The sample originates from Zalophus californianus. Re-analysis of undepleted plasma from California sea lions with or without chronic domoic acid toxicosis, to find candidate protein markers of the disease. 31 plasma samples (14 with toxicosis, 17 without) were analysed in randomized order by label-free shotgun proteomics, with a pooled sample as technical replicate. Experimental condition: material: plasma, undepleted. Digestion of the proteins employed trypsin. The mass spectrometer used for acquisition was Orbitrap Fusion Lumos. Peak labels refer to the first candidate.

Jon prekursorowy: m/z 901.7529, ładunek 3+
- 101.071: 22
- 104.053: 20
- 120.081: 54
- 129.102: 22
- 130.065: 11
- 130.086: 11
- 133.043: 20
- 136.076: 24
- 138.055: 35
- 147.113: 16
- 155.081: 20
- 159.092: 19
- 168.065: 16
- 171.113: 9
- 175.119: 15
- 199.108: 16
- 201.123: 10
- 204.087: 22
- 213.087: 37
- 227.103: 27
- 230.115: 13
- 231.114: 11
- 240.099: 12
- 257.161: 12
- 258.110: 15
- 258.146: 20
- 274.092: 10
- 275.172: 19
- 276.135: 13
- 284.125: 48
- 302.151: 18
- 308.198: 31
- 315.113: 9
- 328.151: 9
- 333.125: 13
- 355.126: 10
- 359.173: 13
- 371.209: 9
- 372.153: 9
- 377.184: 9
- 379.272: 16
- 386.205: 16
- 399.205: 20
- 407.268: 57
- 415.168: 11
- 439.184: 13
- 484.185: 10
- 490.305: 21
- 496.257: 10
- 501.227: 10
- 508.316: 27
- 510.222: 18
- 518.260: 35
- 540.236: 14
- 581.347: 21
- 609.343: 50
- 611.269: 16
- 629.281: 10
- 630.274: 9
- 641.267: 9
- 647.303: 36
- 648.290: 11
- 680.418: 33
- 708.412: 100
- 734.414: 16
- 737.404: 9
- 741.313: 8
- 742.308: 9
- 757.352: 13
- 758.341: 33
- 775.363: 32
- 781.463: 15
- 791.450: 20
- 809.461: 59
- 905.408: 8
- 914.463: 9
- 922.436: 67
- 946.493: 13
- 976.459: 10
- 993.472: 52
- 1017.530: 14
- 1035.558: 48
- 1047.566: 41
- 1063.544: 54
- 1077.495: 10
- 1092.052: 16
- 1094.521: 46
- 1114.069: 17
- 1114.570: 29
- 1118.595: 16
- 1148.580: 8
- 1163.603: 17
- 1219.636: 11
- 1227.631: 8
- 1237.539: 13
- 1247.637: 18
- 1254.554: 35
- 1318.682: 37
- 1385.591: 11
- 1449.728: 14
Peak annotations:
147.113 → y1
275.172 → y2
518.260 → y4
647.303 → y5
775.363 → y6
922.436 → y7
993.472 → y8
1094.521 → y9
1254.554 → y10
1385.591 → y11
155.081 → b2
302.151 → b3
399.205 → b4
496.257 → b5
609.343 → b6
708.412 → b7
809.461 → b8
1035.558 → b10
1247.637 → b12
1318.682 → b13
1449.728 → b14
129.102 → y1-H2O
130.086 → y1-NH3
257.161 → y2-H2O
258.146 → y2-NH3
386.205 → y3-H2O
501.227 → y4-NH3
630.274 → y5-NH3
757.352 → y6-H2O
758.341 → y6-NH3
905.408 → y7-NH3
1077.495 → y9-NH3
1237.539 → y10-NH3
791.450 → b8-H2O
371.209 → a4
581.347 → a6
680.418 → a7
781.463 → a8
1219.636 → a12
171.113 → TP-CO internal
199.108 → TP internal
201.123 → VT internal
213.087 → PD internal
227.103 → PE internal
230.115 → QE-CO internal
240.099 → QE-H2O internal
258.110 → QE internal
276.135 → FQ internal
284.125 → PDA internal
308.198 → PPL internal
315.113 → C[Carbamidomethyl]TA-H2O internal
328.151 → TPE internal
333.125 → C[Carbamidomethyl]TA internal
372.153 → QEN internal
407.268 → PPLV internal
415.168 → PDAM internal
439.184 → PEPD internal
508.316 → PPLVT internal
510.222 → PEPDA internal
641.267 → PEPDAM internal
101.071 → immonium Q
104.053 → immonium M
120.081 → immonium F
133.043 → immonium C(cam)
Assignment: PGFPPLVTPEPDAMC[Carbamidomethyl]TAFQENEQK
Posterior probability: 0.99
Elemental formula: C119H179N29O39S2 | Monoisotopic mass: 2702.2356 Da | Error: +0.5 ppm | Share of listed intensity explained: 73% | Bonds covered: 19 of 23 | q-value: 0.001 | Species: Zalophus californianus | Precursor neutral mass: 2702.237 Da | Peptide ends: one end was not made by the enzyme | Order not shown by the fragments: P1-G2, P9-E10, P11-D12, N21-E22